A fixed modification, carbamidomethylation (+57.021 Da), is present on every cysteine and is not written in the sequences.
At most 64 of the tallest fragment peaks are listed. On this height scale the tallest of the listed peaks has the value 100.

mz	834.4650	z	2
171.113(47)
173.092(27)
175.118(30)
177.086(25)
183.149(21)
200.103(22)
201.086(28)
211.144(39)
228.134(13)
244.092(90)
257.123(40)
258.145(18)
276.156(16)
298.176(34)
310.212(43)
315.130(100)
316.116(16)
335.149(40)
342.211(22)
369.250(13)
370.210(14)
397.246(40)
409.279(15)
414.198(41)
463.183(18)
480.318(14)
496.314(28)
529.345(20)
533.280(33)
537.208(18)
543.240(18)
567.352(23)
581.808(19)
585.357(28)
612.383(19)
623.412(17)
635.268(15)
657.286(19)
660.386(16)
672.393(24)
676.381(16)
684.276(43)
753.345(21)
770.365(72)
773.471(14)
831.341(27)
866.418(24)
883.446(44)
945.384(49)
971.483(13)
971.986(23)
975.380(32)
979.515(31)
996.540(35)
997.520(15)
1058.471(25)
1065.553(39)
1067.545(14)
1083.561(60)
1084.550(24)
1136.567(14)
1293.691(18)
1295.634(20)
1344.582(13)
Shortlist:
1. DQAVENILLSPLVVAS, 0.99
Error: +0.8 ppm | Intensity explained: 57% | Observed mass: 1666.915 Da
Assigned peaks: 171.113 = internal AV, 177.086 = y2, 183.149 = internal PL-CO, 200.103 = internal QA, 211.144 = internal PL, 228.134 = internal NI, 244.092 = b2, 258.145 = y3-H2O, 276.156 = y3, 298.176 = internal LSP, 310.212 = internal PLV, 315.130 = b3, 397.246 = internal SPLV, 409.279 = internal PLVV, 414.198 = b4, 480.318 = internal PLVVA, 543.240 = b5, 567.352 = y6-H2O, 585.357 = y6, 657.286 = b6, 672.393 = y7, 753.345 = b7-NH3, 770.365 = b7, 866.418 = b8-NH3, 883.446 = b8, 979.515 = b9-NH3, 996.540 = b9, 1065.553 = b10-H2O, 1083.561 = b10, 1293.691 = b12

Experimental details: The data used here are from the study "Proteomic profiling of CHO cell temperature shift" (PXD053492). The sample derives from Cricetulus griseus. Sample details: strain: CHO-K1 (monoclonal antibody producing); material: cells; medium: SFM-II; treatment: 37 °C (no shift). Cleaved with trypsin. Fragmentation by HCD; spectra measured on Orbitrap Eclipse.